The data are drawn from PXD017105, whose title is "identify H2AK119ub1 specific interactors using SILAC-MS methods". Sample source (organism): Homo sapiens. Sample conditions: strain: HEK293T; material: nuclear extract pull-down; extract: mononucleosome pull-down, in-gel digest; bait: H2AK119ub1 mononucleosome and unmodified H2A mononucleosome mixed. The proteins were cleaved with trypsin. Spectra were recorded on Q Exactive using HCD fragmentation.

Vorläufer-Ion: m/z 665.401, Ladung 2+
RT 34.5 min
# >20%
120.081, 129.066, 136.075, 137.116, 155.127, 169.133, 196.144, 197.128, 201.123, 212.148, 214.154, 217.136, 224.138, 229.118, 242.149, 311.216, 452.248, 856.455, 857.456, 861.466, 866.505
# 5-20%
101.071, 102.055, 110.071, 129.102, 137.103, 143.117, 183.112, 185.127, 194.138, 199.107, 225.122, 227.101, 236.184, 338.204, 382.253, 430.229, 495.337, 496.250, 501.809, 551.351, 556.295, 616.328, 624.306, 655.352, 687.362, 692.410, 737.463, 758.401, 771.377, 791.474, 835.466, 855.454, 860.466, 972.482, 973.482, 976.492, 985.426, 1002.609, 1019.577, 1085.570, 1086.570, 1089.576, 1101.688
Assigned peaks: 155.127 (y1 +K[Label:13C(6)15N(2)]) | 212.148 (y2 +G) | 311.216 (y3 +V) | 382.253 (y4 +A) | 495.337 (y5 +L) | 737.463 (y7 +EL) | 866.505 (y8 +E) | 1002.609 (y9 +K[Label:13C(6)15N(2)]) | 501.809 (y9^2+) | 1101.688 (y10 +V) | 229.118 (b2 +VE) | 835.466 (b7) | 1019.577 (b9 +LA) | 137.116 (y1-H2O) | 194.138 (y2-H2O) | 201.123 (a2) | 102.055 (E immonium)
ID: VEVK[Label:13C(6)15N(2)]EELLAVGK[Label:13C(6)15N(2)] 0.99
Mods: a heavy SILAC label on K4 and a heavy SILAC label on K12; Theoretical neutral mass: 1328.7886 Da; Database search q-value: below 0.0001; Protein: Proliferation marker protein Ki-67 (MKI67, P46013); Residues: 2849-2860; Organism: Homo sapiens; Precursor neutral mass: 1328.787 Da; Stretches of unproven order: V1-E2, E6-L7